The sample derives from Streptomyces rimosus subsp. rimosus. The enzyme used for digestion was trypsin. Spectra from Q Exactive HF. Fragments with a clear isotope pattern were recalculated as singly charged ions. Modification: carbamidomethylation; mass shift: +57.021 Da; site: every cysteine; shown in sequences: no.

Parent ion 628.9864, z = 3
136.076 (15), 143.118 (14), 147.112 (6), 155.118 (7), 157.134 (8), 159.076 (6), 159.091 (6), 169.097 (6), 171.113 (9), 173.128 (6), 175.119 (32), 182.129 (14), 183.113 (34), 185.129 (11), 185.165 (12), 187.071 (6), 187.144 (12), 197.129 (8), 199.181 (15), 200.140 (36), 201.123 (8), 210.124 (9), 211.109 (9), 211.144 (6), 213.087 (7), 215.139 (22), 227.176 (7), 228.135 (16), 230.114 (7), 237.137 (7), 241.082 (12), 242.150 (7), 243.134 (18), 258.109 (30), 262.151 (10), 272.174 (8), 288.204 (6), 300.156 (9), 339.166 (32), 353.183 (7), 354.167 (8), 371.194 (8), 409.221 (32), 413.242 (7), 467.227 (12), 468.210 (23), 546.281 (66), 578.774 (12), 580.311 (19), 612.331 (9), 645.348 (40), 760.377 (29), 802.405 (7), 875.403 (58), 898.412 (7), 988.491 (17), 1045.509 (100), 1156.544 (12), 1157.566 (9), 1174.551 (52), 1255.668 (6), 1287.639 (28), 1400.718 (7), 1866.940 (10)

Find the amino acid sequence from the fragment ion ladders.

Precursor m/z 628.9864 at 3+ works out to 1883.937 Da neutral mass.

Stepping through the y ions from the C-terminus, beginning from water plus a proton (19.018):
y1 175.119: +156.101 = R
y2 262.151: +87.032 = S
y3 409.221: +147.070 = F
y4 546.281: +137.060 = H
y5 645.348: +99.067 = V
y6 760.377: +115.029 = D
y7 875.403: +115.026 = D
y8 988.491: +113.088 = L/I
y9 1045.509: +57.018 = G
y10 1174.551: +129.042 = E
y11 1287.639: +113.088 = L/I
y12 1400.718: +113.079 = L/I
From the last y ion to the intact peptide (MH+): 484.23 = unidentified residues

Result: <gap 484.23>LLEGLDDVHFSR, incomplete where a mass is shown. L stands for leucine or isoleucine, which have the same mass.

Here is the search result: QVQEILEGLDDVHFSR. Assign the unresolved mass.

484.23 Da is QVQE, whose residues add up to 484.228.
Total: 1883.938 Da calculated, 1883.937 Da from the precursor.

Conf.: 99%
Interpreted peaks:
GL-CO internal	143.118
EG-CO internal	159.076
GL internal	171.113
y1	175.119
EG internal	187.071
IL-CO internal	199.181
a2	200.140
b2-H2O	210.124
b2-NH3	211.109
EI-CO internal	215.139
IL internal	227.176
b2	228.135
QE-CO internal	230.114
VH internal	237.137
EI internal	243.134
QE internal	258.109
y2	262.151
LEG internal	300.156
b3-NH3	339.166
QEI-H2O internal	353.183
QEI internal	371.194
y3	409.221
ILEG internal	413.242
b4-H2O	467.227
b4-NH3	468.210
y4	546.281
y10-H2O++	578.774
b5-H2O	580.311
y5	645.348
y6	760.377
y7	875.403
y8	988.491
y9	1045.509
y10-H2O	1156.544
y10	1174.551
y11	1287.639
y12	1400.718